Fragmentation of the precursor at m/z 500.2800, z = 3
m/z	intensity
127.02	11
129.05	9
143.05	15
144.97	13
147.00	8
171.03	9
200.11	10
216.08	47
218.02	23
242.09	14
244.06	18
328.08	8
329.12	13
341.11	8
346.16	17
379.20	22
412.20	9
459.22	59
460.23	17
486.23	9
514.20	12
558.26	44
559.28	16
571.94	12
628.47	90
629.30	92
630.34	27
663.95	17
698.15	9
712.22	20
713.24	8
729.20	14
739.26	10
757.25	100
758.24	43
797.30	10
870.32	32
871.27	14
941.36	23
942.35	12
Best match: (cam)-DALRDEIAVLQAK [moderate] or D(cam)ALRDEIAVLQAK [very low]
Protein: Uncharacterized protein (A0A913WWE5)
Ion assignments (best match): y1 = 147.00; y2 = 218.02; y3 = 346.16; y4 = 459.22; y5 = 558.26; y6 = 629.30; y10++ = 571.94; y11++ = 628.47; y12++ = 663.95; b2 = 244.06; b6 = 757.25; b6++ = 379.20; b7 = 870.32; b8 = 941.36; y1-H2O = 129.05; y2-H2O = 200.11; y3-H2O = 328.08; b6-H2O = 739.26; a1 = 144.97; a2 = 216.08; a3 or y3-NH3 = 329.12; y4 M+1 = 460.23; y5 M+1 = 559.28; y6 M+1 = 630.34; b6 M+1 = 758.24; b7 M+1 = 871.27; b8 M+1 = 942.35

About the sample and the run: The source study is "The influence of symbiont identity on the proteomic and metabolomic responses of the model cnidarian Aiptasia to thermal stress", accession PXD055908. The sample was taken from Exaiptasia diaphana. Sample details: material: host tissue fraction (symbionts removed). The enzyme used for digestion was trypsin. Spectra from Orbitrap Fusion Lumos, fragmentation method HCD. Fragments were measured at unit resolution, so match them within 0.5 m/z.